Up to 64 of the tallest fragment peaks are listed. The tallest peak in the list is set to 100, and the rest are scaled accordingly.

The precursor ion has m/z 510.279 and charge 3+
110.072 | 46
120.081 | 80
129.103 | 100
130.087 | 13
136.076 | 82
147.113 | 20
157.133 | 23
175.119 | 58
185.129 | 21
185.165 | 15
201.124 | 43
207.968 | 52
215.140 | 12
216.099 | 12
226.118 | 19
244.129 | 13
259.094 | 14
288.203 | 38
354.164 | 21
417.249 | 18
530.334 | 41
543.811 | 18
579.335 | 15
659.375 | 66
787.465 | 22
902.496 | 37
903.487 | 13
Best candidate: EELAALDKEIEIR
Posterior probability: 99%
Elemental formula: C66H113N17O24; Calculated mass: 1527.8144 Da; Bonds covered: 10 of 12; From protein: Polyunsaturated fatty acid lipoxygenase ALOX15 (ALOX15, P16050); Protein positions: 628-640; Species: Homo sapiens; Observed mass: 1527.815 Da; Order not fixed by the main ion series: A5-L6
Ion assignments:
110.072 | 46 (none)
120.081 | 80 (none)
129.103 | 100 (none)
130.087 | 13 (none)
136.076 | 82 (none)
147.113 | 20 (none)
157.133 | 23 (none)
175.119 | 58 (y1)
185.129 | 21 (none)
185.165 | 15 (none)
201.124 | 43 (none)
207.968 | 52 (none)
215.140 | 12 (none)
216.099 | 12 (none)
226.118 | 19 (none)
244.129 | 13 (none)
259.094 | 14 (b2)
288.203 | 38 (y2)
354.164 | 21 (b3-H2O)
417.249 | 18 (y3)
530.334 | 41 (y4)
543.811 | 18 (y9(2+))
579.335 | 15 (y10(2+))
659.375 | 66 (y5)
787.465 | 22 (y6)
902.496 | 37 (y7)
903.487 | 13 (none)

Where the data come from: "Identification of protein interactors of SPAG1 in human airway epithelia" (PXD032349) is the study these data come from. Sample: Homo sapiens. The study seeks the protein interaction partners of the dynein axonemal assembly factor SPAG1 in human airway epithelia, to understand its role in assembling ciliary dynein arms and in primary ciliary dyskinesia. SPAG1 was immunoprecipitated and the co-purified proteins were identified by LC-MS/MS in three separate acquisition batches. Enzymatic digestion was performed using trypsin. Peptides were fragmented with HCD and the spectra were recorded on Q Exactive HF.